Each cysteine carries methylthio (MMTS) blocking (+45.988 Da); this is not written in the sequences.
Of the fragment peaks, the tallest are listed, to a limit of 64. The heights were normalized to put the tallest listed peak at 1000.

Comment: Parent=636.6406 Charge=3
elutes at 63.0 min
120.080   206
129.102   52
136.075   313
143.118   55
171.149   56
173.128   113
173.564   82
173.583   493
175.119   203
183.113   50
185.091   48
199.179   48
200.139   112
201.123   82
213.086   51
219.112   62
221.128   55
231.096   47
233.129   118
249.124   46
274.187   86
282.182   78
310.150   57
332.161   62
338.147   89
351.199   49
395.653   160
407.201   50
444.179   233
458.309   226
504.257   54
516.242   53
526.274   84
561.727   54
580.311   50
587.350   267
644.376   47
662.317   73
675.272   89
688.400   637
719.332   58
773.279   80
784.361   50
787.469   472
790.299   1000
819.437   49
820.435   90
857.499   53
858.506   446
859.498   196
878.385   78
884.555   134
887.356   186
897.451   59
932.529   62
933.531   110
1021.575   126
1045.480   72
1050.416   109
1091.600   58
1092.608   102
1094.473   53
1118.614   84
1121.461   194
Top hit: RPSANCDPYAVTEAIVR (confidence 0.99)
PTMs: only the fixed ones; Theoretical neutral mass: 1906.9030 Da; Mass error: -1.6 ppm; Bond coverage: 12 of 16; Precursor neutral mass: 1906.900 Da; Residues the ladder does not order: R1-S3, A4-N5, A14-I15
Labelled peaks: 136.075 = immonium Y, 173.128 = VT-CO internal, 175.119 = y1, 183.113 = VT-H2O internal, 185.091 = PS internal, 201.123 = VT internal, 213.086 = DP internal, 231.096 = TE internal, 274.187 = y2, 332.161 = PYA internal, 395.653 = b7++, 444.179 = b8++, 458.309 = y4, 526.274 = b5, 587.350 = y5, 675.272 = b6, 688.400 = y6, 773.279 = b7-NH3, 784.361 = y14++, 787.469 = y7, 790.299 = b7, 858.506 = y8, 887.356 = b8, 1021.575 = y9, 1050.416 = b9, 1118.614 = y10, 1121.461 = b10

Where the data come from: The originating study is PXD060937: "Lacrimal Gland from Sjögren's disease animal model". The origin of the sample is Mus musculus. Sample conditions: material: lacrimal gland; strain: NOR/LtJ (NOD-derived); health: Sjögren's disease model (dry eye); time: 38 weeks of age; extract: urea lysate, S-Trap tryptic digest. Proteolysis: trypsin. Fragmentation by HCD; spectra measured on Orbitrap Fusion ETD.